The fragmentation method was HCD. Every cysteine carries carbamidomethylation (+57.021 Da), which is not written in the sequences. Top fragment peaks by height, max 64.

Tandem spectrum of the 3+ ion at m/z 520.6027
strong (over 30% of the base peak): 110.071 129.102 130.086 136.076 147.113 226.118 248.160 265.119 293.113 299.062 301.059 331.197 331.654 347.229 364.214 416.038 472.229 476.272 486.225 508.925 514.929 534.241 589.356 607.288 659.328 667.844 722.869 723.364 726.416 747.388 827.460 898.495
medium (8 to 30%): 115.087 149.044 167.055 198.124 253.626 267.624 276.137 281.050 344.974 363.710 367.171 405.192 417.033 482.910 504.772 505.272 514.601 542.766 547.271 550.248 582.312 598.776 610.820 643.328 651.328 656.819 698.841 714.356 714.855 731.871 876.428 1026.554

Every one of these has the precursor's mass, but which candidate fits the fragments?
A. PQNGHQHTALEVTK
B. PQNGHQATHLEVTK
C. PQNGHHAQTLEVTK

PQNGHQATHLEVTK, labeled B. Counting the matched b and y ions gives 19 for A, 23 for B and 17 for C.

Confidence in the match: 99%
Matched peaks: 110.071: imm. H | 129.102: y1-H2O | 130.086: y1-NH3 | 147.113: y1 | 198.124: a2 | 226.118: b2 | 248.160: y2 | 267.624: b5++ | 331.654: b6++ | 347.229: y3 | 363.710: y6++ | 367.171: b7++ | 476.272: y4 | 486.225: b9++ | 504.772: y9-H2O++ | 505.272: y9-NH3++ | 514.601: precursor-H2O+++ | 514.929: precursor-NH3+++ | 534.241: b5 | 542.766: b10++ | 582.312: y10++ | 589.356: y5 | 598.776: b11-NH3++ | 607.288: b11++ | 610.820: y11++ | 656.819: b12++ | 659.328: y12-NH3++ | 667.844: y12++ | 722.869: y13-H2O++ | 723.364: y13-NH3++ | 726.416: y6 | 731.871: y13++ | 827.460: y7 | 898.495: y8 | 1026.554: y9